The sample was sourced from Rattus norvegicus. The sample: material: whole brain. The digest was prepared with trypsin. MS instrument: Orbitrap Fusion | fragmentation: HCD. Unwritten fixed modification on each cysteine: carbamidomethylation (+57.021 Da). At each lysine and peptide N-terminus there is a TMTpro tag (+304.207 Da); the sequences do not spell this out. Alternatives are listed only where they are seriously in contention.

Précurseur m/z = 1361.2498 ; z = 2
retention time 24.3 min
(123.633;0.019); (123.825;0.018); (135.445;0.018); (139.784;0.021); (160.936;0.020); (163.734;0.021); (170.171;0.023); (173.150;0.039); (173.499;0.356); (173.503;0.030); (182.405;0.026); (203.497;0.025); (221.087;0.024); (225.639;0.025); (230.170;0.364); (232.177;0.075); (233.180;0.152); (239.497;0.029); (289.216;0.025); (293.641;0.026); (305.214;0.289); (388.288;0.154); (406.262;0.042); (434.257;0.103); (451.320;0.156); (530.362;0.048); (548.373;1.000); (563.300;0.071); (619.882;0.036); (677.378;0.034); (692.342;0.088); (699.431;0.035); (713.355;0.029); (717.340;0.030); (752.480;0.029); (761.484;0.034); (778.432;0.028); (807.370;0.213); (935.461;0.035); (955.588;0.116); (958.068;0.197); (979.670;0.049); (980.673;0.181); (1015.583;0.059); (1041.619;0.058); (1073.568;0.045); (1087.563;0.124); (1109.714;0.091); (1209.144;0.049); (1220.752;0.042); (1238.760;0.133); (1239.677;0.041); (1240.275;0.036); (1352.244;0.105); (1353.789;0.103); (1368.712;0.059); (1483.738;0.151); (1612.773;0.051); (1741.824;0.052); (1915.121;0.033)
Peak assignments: 451.320 (y1); 548.373 (y2); 980.673 (y3); 1109.714 (y4); 1238.760 (y5); 1353.789 (y6); 1915.121 (y8); 958.068 (y8²⁺); 1015.583 (y9²⁺); 434.257 (b1); 563.300 (b2); 692.342 (b3); 807.370 (b4); 1239.677 (b5); 1368.712 (b6); 1483.738 (b7); 1612.773 (b8); 1741.824 (b9); 1087.563 (b10²⁺); 530.362 (y2-H2O); 1220.752 (y5-H2O); 406.262 (a1); 1352.244 (precursor-H2O²⁺); 677.378 (EDK internal); 305.214 (intact tag)
Interpretation: EEEDKEDEEKPK (99%)
PTMs: only the fixed ones | Calculated mass: 2720.4862 Da | Mass error: -0.4 ppm | Bond coverage: 11 of 11 | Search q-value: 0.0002 | Neutral mass: 2720.485 Da